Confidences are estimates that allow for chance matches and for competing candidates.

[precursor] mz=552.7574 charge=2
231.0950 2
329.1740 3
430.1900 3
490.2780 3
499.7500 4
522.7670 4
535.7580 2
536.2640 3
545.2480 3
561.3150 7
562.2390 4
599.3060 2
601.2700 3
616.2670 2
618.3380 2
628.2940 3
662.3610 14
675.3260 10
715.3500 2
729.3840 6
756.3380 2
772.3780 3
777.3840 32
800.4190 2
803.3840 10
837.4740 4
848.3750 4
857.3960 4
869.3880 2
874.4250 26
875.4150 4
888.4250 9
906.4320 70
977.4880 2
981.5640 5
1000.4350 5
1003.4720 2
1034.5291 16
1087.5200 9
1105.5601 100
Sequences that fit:
  TEAQIEEER, probability 99%
Modifications: none
Elemental formula: C44H73N13O20
Mass error: -8.4 ppm
Intensity explained: 15%
Bond coverage: 5 of 8
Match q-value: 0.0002
From protein: Ubiquitin carboxyl-terminal hydrolase (PDIGIT_LOCUS12295, A0A9W4URR0)
Protein positions: 453-461
Order taken from the database: E6-R9
Identified fragments: 231.0950 b2+; 430.1900 b4+; 562.2390 y4+; 675.3260 y5+; 803.3840 y6+; 857.3960 y7-NH3+; 874.4250 y7+; 1003.4720 y8+
Probably co-isolated: AKEDTAAIMR (2+), giving 490.2780 y4+; 561.3150 y5+; 662.3610 y6+; 777.3840 y7+; 906.4320 y8+; 1034.5291 y9+

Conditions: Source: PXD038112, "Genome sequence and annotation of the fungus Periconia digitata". In terms of species, the sample is from Periconia digitata. Sample conditions: strain: Y3 (CNCM I-4278); material: mycelium. Proteins were digested with trypsin. These spectra were measured on timsTOF Pro.